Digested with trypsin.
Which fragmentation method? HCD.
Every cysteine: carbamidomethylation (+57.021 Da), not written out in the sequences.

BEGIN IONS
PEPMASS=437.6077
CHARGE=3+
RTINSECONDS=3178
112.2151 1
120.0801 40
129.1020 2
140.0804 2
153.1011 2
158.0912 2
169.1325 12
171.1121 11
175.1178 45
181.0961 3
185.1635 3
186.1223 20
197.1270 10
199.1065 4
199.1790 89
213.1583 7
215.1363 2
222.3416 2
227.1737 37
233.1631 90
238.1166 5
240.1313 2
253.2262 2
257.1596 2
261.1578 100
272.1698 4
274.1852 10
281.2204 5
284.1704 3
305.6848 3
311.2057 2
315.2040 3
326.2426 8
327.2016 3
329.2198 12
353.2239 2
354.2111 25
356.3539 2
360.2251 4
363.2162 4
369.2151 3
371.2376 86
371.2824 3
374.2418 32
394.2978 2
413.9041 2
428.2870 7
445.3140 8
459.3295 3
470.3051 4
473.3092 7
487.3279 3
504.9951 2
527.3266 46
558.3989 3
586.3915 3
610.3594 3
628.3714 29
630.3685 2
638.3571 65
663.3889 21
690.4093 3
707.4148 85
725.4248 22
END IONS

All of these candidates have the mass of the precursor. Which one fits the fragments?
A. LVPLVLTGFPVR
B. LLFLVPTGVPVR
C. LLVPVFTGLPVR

B; LLFLVPTGVPVR.

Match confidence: firm
Fragment ions: 261.1578 -> internal-LF, 233.1631 -> internal-LF-CO, 199.1790 -> a2+, 371.2376 -> y3+, 707.4148 -> y7-H2O+, 527.3266 -> y5+, 175.1178 -> y1+, 120.0801 -> F immonium, 227.1737 -> b2+, 374.2418 -> b3+, 628.3714 -> y6+, 354.2111 -> y3-NH3+, 725.4248 -> y7+, 186.1223 -> y3++, 169.1325 -> internal-VP-CO, 171.1121 -> internal-PT-CO, 197.1270 -> internal-VP, 274.1852 -> y2+, 213.1583 -> internal-LV, 473.3092 -> internal-LFLV, 363.2162 -> y7++, 360.2251 -> internal-FLV, 199.1065 -> internal-PT, 470.3051 -> y4+, 487.3279 -> b4+, 586.3915 -> b5+, 181.0961 -> internal-PT-H2O, 558.3989 -> a5+, 610.3594 -> y6-H2O+, 305.6848 -> y6-H2O++, 459.3295 -> a4+, 185.1635 -> internal-LV-CO, 158.0912 -> y1-NH3+, 257.1596 -> y2-NH3+, 353.2239 -> y3-H2O+